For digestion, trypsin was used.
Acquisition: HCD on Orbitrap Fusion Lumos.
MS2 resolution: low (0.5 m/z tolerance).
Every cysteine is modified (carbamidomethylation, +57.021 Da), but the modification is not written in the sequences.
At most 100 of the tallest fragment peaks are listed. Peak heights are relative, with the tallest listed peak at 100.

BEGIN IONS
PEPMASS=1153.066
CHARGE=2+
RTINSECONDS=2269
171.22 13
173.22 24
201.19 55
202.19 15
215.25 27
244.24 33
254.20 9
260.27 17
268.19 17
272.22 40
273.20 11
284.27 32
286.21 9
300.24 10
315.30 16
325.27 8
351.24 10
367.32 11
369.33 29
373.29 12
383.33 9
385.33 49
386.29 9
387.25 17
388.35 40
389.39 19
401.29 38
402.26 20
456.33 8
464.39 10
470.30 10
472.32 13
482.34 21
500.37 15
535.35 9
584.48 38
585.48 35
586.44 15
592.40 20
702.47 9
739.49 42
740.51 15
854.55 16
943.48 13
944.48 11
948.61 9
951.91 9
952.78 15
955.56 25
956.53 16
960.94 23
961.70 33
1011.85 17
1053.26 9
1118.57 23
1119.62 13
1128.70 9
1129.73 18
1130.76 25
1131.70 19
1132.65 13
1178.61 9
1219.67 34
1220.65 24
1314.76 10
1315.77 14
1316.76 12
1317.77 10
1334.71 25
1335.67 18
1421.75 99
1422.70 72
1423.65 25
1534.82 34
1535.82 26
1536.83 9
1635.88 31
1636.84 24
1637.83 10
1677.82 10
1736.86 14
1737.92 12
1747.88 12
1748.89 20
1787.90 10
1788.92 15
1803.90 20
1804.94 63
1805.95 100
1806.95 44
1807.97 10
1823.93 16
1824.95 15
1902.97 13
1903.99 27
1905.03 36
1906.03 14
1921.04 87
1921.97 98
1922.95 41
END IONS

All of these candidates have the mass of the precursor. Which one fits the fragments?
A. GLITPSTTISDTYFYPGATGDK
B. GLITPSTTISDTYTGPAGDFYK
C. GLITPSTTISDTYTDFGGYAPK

GLITPSTTISDTYTDFGGYAPK, option C.

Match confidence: secure, 99%
Peak assignments: 244.24 [y2]; 315.30 [y3]; 535.35 [y5]; 592.40 [y6]; 739.49 [y7]; 854.55 [y8]; 955.56 [y9]; 1118.57 [y10]; 1219.67 [y11]; 1334.71 [y12]; 1421.75 [y13]; 1534.82 [y14]; 1635.88 [y15]; 1736.86 [y16]; 1823.93 [y17]; 1921.04 [y18]; 1011.85 [y19^2]; 171.22 [b2]; 284.27 [b3]; 385.33 [b4]; 482.34 [b5]; 1902.97 [y18-H2O]; 1903.99 [y18-NH3]; 367.32 [b4-H2O]; 464.39 [b5-H2O]; 386.29 [b4 M+1]; 740.51 [y7 M+1]; 956.53 [y9 M+1]; 1119.62 [y10 M+1]; 1220.65 [y11 M+1]; 1335.67 [y12 M+1]; 1422.70 [y13 M+1]; 1535.82 [y14 M+1]; 1636.84 [y15 M+1]; 1737.92 [y16 M+1]; 1824.95 [y17 M+1]; 1905.03 [y18-NH3 M+1]; 1921.97 [y18 M+1]